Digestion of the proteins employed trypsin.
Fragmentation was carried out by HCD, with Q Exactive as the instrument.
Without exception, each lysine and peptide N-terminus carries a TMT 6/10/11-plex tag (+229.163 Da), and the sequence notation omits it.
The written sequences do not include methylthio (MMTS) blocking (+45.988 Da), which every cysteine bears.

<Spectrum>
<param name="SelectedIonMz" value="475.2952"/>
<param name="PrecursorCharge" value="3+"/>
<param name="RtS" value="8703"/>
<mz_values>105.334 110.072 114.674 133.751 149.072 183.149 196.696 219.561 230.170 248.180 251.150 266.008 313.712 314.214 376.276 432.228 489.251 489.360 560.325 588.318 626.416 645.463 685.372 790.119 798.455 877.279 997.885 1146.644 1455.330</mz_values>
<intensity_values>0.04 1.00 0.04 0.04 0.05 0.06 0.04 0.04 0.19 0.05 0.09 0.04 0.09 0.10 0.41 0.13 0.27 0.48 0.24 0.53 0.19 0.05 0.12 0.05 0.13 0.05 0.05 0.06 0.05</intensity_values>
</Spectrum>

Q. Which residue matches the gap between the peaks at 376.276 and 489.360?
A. Between the peaks lies a gap of 113.084, matching leucine or isoleucine (L/I), for which the residue mass is 113.084.

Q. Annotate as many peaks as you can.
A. 376.276 y1, 489.360 y2, 626.416 y3, 313.712 y3(2+), 432.228 b2, 489.251 b3, 588.318 b4, 685.372 b5, 798.455 b6, 560.325 a4, 251.150 int IH, 110.072 H immonium, 230.170 tag ion

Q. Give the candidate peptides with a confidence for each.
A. SDGVPIHLK (0.99)

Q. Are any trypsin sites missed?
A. No, none.

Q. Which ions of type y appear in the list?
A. y1, y2 and y3.

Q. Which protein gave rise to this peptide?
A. Cytochrome c oxidase subunit 7A2-like, mitochondrial (LOC100345955, G1TMH7), residues 70 to 78 (not unique: other genes encoding it, 1).